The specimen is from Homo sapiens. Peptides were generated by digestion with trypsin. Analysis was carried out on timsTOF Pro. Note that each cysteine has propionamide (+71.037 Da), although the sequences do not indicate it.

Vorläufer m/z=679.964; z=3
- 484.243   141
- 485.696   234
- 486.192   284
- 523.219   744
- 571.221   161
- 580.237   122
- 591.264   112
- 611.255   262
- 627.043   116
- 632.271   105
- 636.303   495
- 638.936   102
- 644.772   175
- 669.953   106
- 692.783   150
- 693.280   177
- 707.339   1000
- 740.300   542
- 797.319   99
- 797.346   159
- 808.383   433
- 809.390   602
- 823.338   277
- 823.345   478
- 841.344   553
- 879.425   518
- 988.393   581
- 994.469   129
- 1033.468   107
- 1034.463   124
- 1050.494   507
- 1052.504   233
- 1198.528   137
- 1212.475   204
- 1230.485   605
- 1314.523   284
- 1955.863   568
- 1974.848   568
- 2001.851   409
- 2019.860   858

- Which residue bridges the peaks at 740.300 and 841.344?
  The two peaks differ by 101.044; this matches threonine (T), residue mass 101.048.

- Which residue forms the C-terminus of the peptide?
  Residue: lysine (K).

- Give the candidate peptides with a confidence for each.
  HLDACETM(ox)GNATAICSDK
Certainty: very strong

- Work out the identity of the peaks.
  [(485.696, "b8-H2O^2"), (523.219, "y4"), (571.221, "b10-H2O^2"), (580.237, "b10^2"), (611.255, "b5"), (636.303, "y5"), (692.783, "b13-H2O^2"), (693.280, "b13-NH3^2"), (707.339, "y6"), (740.300, "b6"), (808.383, "y7"), (823.338, "b7-H2O"), (841.344, "b7"), (879.425, "y8"), (988.393, "b8"), (1033.468, "y10-NH3"), (1034.463, "y10-NH3+i"), (1050.494, "y10"), (1212.475, "b11-H2O"), (1230.485, "b11"), (1314.523, "b12-NH3")]